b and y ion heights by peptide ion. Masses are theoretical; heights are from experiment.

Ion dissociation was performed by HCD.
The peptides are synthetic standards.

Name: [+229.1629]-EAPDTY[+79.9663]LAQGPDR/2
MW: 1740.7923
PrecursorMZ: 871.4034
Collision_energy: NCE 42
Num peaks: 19
175.119 59 y1
290.146 2 y2
359.213 100 b1
387.199 13 y3
430.250 48 b2
444.220 26 y4
527.303 3 b3
572.279 7 y5
642.330 22 b4
643.316 15 y6
743.377 10 b5
756.400 4 y7
986.407 6 b6
999.430 2 y8
1099.491 3 b7
1100.477 10 y9
1170.528 3 b8
1312.557 4 y11
1383.594 1 y12

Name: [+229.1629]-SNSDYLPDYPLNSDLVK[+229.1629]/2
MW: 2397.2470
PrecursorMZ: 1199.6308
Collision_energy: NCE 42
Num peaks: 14
317.202 11 b1
376.276 37 y1
431.245 10 b2
475.344 13 y2
518.277 7 b3
588.428 16 y3
633.304 100 b4
703.455 3 y4
790.487 3 y5
796.367 27 b5
904.530 3 y6
909.452 10 b6
1114.667 2 y8
1121.531 5 b8

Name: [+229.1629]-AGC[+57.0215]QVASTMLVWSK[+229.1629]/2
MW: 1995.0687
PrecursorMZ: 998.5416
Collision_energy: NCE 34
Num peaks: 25
301.207 29 b1
358.229 10 b2
376.276 47 y1
463.308 71 y2
518.259 20 b3
646.318 50 b4
649.387 100 y3
745.386 52 b5
748.456 39 y4
816.424 43 b6
861.540 23 y5
903.456 22 b7
992.580 18 y6
1004.503 24 b8
1093.628 18 y7
1135.544 35 b9
1180.660 28 y8
1248.628 45 b10
1251.697 36 y9
1347.696 60 b11
1350.765 18 y10
1478.824 5 y11
1533.776 11 b12
1620.807 6 b13
1695.876 6 y13

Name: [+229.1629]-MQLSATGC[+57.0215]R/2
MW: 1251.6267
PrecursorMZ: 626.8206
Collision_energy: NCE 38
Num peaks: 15
175.119 100 y1
361.211 15 b1
392.171 3 y3
489.269 17 b2
493.219 3 y4
564.256 4 y5
602.353 12 b3
651.288 10 y6
689.385 14 b4
760.422 10 b5
764.372 7 y7
861.470 13 b6
892.431 13 y8
918.492 6 b7
1078.522 5 b8

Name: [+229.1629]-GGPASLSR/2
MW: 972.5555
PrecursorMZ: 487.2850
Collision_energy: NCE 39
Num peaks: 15
175.119 82 y1
262.151 8 y2
287.192 14 b1
315.682 2 y6^2
344.213 27 b2
375.235 4 y3
441.266 3 b3
462.267 6 y4
512.303 39 b4
533.304 3 y5
599.335 100 b5
630.357 10 y6
687.378 12 y7
712.419 28 b6
799.451 24 b7

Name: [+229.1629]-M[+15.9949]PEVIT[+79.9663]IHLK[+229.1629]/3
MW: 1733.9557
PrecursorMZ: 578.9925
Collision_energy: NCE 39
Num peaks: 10
313.713 50 y3^2
370.255 4 y4^2
376.276 81 y1
377.206 18 b1
489.360 100 y2
603.301 15 b3
626.419 55 y3
702.369 21 b4
739.503 5 y4
815.453 5 b5

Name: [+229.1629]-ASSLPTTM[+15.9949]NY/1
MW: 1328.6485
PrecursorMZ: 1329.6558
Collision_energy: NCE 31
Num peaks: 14
296.124 2 y2
301.207 11 b1
388.239 11 b2
443.159 2 y3
475.271 64 b3
544.207 4 y4
588.355 100 b4
685.408 6 b5
742.308 19 y6
786.456 18 b6
855.392 2 y7
887.504 19 b7
1034.539 3 b8
1148.582 3 b9

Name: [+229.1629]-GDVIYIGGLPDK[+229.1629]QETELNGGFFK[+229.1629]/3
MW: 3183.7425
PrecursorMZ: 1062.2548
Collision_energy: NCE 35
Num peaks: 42
287.192 9 b1
376.276 47 y1
402.219 100 b2
501.287 76 b3
523.344 29 y2
614.371 97 b4
670.413 14 y3
727.434 15 y4
777.434 98 b5
784.456 35 y5
843.995 13 b12^2
890.518 56 b6
898.498 34 y6
908.024 12 b13^2
928.520 75 y12^2
947.540 20 b7
972.546 18 b14^2
986.033 2 y13^2
1004.561 47 b8
1011.582 28 y7
1023.070 7 b15^2
1034.559 64 y14^2
1087.591 20 b16^2
1091.101 6 y15^2
1117.646 44 b9
1119.612 13 y16^2
1140.625 17 y8
1144.133 9 b17^2
1148.123 40 y17^2
1201.154 8 b18^2
1204.665 18 y18^2
1229.665 3 b19^2
1241.673 23 y9
1258.176 4 b20^2
1286.197 20 y19^2
1329.725 24 b11
1331.710 8 b21^2
1342.739 9 y20^2
1370.715 13 y10
1392.273 6 y21^2
1405.244 3 b22^2
1498.774 8 y11

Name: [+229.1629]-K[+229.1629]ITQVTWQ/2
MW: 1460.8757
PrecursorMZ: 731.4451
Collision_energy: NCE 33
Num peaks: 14
147.076 14 y1
333.156 17 y2
434.203 3 y3
465.313 30 b4^2
514.847 46 b5^2
565.371 100 b6^2
587.428 7 b1
658.411 26 b7^2
700.512 4 b2
801.560 4 b3
929.618 12 b4
1028.687 14 b5
1129.734 17 b6
1315.814 2 b7